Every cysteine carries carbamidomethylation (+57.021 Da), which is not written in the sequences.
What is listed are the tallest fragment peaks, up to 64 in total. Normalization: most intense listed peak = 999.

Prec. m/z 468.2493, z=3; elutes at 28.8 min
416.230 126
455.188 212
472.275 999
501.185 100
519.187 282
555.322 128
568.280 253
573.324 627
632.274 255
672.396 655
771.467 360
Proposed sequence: GM[Oxidation]AGGEIVVTPVEK
Match probability: 90%
PTMs: oxidation on M2; Bond coverage: 5 of 13; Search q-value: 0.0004; Stretches of unproven order: G1-E6, P11-K14
Ion assignments: 472.275: y4, 672.396: y6, 573.324: y5, 771.467: y7, 519.187: b6, 632.274: b7, 455.188: b6-CH4SO, 555.322: y5-H2O, 501.185: b6-H2O

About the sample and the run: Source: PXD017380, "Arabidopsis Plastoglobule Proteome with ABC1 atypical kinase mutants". The sample analysed here came from Arabidopsis thaliana. Experimental condition: strain: Col-0; time: 2.5 weeks growth; medium: soil, 16 hour photoperiod. Proteolytic enzyme: trypsin. Acquisition instrument: Q Exactive.